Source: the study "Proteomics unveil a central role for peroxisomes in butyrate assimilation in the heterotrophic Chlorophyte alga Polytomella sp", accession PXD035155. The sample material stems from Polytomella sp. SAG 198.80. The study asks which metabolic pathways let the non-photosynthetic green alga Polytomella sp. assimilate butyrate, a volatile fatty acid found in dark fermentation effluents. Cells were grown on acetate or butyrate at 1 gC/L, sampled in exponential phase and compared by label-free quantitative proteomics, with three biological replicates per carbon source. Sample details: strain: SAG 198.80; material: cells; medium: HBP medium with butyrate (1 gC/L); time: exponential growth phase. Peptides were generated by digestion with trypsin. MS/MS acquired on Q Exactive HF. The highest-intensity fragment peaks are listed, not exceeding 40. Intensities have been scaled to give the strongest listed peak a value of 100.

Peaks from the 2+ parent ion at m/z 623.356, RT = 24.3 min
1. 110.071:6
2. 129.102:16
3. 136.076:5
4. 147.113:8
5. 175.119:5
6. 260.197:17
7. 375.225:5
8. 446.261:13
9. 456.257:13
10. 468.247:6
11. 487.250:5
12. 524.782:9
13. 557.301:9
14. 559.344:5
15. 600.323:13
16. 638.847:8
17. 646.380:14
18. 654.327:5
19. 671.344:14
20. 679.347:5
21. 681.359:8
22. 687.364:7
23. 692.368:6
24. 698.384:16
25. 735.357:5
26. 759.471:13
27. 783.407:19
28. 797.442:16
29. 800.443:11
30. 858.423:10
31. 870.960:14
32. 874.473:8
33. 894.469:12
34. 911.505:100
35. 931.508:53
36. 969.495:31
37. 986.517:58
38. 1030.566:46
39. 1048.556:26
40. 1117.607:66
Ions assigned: y(1) +K 147.113 | y(2) +L 260.197 | y(3) +D 375.225 | y(4) +A 446.261 | y(5) +I 559.344 | y(6) +S 646.380 | y(7) +L 759.471 | y(8) +D 874.473 | y(9) +G 931.508 | y(10) +V 1030.566 | y(11) +S 1117.607 | b(5) 487.250 | b(6) +L 600.323 | b(7) +S 687.364 | b(8) +I 800.443 | b(10) +AD 986.517 | y(1)-H2O 129.102 | b(10)-NH3 969.495
Call: KSVGDLSIADLK
Estimated confidence: high
Share of listed intensity explained: 55%
Cleavages seen: 11 of 11
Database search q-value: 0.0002
From protein: Phosphoglycerate kinase (A6XGS2)
Residues: 39-50
Stretches of unproven order: none